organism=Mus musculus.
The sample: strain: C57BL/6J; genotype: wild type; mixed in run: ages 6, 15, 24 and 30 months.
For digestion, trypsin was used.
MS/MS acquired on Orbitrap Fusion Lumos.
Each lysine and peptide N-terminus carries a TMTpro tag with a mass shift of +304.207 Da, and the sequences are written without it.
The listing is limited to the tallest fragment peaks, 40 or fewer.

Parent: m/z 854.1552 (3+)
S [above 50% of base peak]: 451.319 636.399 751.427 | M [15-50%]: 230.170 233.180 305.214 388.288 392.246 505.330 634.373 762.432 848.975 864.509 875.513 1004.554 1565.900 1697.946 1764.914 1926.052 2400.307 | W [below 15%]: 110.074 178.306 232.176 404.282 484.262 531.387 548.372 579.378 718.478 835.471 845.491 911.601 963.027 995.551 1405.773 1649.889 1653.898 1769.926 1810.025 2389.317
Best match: SIEQLEKEMLN(+0.98)GQK [99%]
Modifications: deamidation on N11
Monoisotopic mass: 2559.4400 Da
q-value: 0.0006
Source protein: Glycerol-3-phosphate dehydrogenase [NAD(+)], cytoplasmic (Gpd1, P13707)
Measured neutral mass: 2559.444 Da
Assigned peaks: 451.32 = y1, 579.38 = y2, 636.40 = y3, 751.43 = y4, 864.51 = y5, 995.55 = y6, 392.25 = b1, 505.33 = b2, 634.37 = b3, 762.43 = b4, 875.51 = b5, 1004.55 = b6, 1565.90 = b8, 848.98 = b9++, 1810.03 = b10, 963.03 = b11++, 305.21 = intact tag